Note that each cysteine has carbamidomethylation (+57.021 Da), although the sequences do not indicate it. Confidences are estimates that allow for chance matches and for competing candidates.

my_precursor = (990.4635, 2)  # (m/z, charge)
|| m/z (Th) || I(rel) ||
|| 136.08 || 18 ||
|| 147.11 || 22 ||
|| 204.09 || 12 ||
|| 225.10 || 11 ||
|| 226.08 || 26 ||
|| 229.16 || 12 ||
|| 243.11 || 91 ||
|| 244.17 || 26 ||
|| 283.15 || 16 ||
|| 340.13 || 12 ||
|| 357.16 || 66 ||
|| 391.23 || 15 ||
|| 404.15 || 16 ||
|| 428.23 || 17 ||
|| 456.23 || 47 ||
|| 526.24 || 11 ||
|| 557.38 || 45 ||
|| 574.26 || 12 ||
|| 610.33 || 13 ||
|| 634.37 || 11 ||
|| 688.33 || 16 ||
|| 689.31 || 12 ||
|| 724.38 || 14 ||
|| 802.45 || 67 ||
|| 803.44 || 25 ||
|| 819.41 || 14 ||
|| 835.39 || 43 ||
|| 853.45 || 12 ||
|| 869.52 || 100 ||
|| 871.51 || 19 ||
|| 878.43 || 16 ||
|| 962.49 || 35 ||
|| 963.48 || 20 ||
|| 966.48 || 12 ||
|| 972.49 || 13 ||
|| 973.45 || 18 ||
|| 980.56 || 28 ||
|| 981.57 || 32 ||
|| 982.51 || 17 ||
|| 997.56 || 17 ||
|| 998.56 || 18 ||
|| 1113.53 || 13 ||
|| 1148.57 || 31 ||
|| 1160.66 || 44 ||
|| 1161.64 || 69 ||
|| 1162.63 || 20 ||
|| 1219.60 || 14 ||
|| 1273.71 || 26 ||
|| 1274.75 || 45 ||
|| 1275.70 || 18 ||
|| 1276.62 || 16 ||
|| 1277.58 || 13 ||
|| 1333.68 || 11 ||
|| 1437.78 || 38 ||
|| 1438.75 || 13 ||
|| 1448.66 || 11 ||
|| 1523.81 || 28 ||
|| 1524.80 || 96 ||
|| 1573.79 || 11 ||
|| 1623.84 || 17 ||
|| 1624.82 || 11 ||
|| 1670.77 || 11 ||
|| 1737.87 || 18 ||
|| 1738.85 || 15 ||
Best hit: LESSDGDGAWCPAGSVFPK
Estimated confidence: very strong, 99%
Modified residues: only the fixed ones
Calculated mass: 1978.8731 Da
Error: +19.9 ppm
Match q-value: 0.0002
Source protein: Epithelial discoidin domain-containing receptor 1 (DDR1, Q08345)
Location: 64-82
Species: Homo sapiens
Order not fixed by the main ion series: L1-D5, G6-D7, P12-A13, G14-V16
Interpreted peaks:
mz,ion
147.11,y(1)+
244.17,y(2)+
391.23,y(3)+
634.37,y(6)+
802.45,y(8)+
962.49,y(9)+
1148.57,y(10)+
1219.60,y(11)+
1276.62,y(12)+
1448.66,y(14)+

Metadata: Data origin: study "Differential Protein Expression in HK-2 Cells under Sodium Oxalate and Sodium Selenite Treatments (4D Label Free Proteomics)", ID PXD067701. The origin of the sample is Homo sapiens. Conditions of this sample: strain: HK-2; material: cells. The peptides come from proteins digested with trypsin. The instrument in this experiment was Q Exactive; ions were fragmented by HCD.